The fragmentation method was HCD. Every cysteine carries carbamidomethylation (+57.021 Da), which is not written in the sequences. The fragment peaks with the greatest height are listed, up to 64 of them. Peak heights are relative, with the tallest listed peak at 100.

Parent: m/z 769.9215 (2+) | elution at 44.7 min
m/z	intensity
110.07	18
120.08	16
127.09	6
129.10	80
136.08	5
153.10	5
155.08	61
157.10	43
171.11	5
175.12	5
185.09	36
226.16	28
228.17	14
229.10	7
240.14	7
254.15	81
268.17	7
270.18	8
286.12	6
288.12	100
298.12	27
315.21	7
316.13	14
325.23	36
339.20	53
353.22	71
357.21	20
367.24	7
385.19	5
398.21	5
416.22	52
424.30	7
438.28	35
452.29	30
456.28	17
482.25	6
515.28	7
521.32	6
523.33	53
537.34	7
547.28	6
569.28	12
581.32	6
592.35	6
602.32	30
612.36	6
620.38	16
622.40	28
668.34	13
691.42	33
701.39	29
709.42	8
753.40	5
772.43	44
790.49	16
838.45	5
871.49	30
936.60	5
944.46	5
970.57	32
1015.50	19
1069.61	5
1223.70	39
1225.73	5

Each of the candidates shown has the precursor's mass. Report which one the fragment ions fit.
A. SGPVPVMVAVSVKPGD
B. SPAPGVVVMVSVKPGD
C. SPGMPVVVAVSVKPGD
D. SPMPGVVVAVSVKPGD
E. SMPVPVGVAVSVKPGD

D; SPMPGVVVAVSVKPGD. Looking at matched b and y ions, we get 9 for A, 7 for B, 13 for C, 15 for D and 12 for E.

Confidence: 99%
Peak assignments: 157.10 is a2, 185.09 is b2, 254.15 is int. PGV, 270.18 is int. VVA, 286.12 is int. MPG, 288.12 is y3, 298.12 is b3-H2O, 315.21 is int. SVK, 316.13 is b3, 325.23 is int. VKP, 353.22 is int. PGVV, 357.21 is int. VAVS, 385.19 is int. MPGV, 398.21 is y4-H2O, 416.22 is y4, 452.29 is int. PGVVV, 482.25 is int. PMPGV, 515.28 is y5, 523.33 is int. PGVVVA, 569.28 is b6, 581.32 is int. PMPGVV, 602.32 is y6, 612.36 is y13 2+, 668.34 is b7, 701.39 is y7, 772.43 is y8, 838.45 is b9, 871.49 is y9, 970.57 is y10, 1223.70 is y13